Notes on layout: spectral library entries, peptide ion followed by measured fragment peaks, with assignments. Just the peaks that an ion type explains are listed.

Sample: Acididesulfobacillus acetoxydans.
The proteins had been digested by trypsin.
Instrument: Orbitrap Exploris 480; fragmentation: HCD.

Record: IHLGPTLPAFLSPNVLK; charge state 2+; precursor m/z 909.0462
m=110.07 i=16 Imm-H
m=120.08 i=18 Imm-F
m=129.10 i=20 y1-H2O
m=130.09 i=8 y1-NH3
m=147.11 i=7 y1
m=201.13 i=6 LS internal
m=223.16 i=12 a2
m=251.15 i=100 b2
m=260.20 i=10 y2
m=346.23 i=9 b3-H2O
m=364.24 i=57 b3
m=421.26 i=21 b4
m=570.36 i=21 y5
m=657.39 i=14 y6
m=704.45 i=7 a7
m=714.44 i=12 b7-H2O
m=732.45 i=27 b7
m=852.49 i=26 y16++
m=900.54 i=11 b9
m=917.54 i=9 y8
m=1085.64 i=79 y10
m=1160.68 i=8 b11
m=1198.73 i=6 y11
m=1247.71 i=8 b12
m=1396.83 i=33 y13
m=1453.86 i=62 y14
m=1566.94 i=48 y15
Match probability: 99%

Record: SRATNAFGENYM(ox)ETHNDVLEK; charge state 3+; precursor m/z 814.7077
m=102.06 i=21 Imm-E
m=110.07 i=17 Imm-H
m=120.08 i=19 Imm-F
m=129.10 i=51 y1-H2O
m=130.09 i=25 y1-NH3
m=136.08 i=20 Imm-Y
m=147.11 i=48 y1
m=258.15 i=31 y2-H2O
m=276.16 i=41 y2
m=389.24 i=24 y3
m=427.72 i=19 y7++
m=488.31 i=33 y4
m=601.30 i=25 b6
m=616.28 i=23 y10++
m=697.82 i=22 y11++
m=717.38 i=18 y6
m=748.37 i=36 b7
m=793.38 i=100 p-CH4SO+++
m=805.39 i=34 b8
m=934.44 i=41 b9
m=977.91 i=62 b17++
m=1027.45 i=47 b18++
m=1048.48 i=39 b10
m=1084.51 i=45 y9
m=1148.51 i=34 b20++
Match probability: 99%